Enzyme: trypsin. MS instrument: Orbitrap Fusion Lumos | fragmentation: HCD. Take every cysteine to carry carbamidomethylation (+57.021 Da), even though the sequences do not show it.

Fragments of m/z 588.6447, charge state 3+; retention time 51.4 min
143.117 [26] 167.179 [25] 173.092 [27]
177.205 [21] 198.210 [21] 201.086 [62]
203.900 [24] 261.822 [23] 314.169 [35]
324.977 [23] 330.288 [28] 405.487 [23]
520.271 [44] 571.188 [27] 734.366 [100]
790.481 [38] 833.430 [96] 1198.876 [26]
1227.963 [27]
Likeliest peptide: AELFTAGQLVDVTGQSK (good, 90%)
PTMs: none; Molecular formula: C77H126N20O27; Theoretical neutral mass: 1762.9101 Da; Precursor mass error: +1.2 ppm; Explained intensity: 52%; Bonds covered: 5 of 16; Stretches of unproven order: A1-E2, F4-L9, D11-V12, T13-K17
Annotation: a2 at 173.09; b2 at 201.09; b3 at 314.17; y5 at 520.27; y7 at 734.37; y8 at 833.43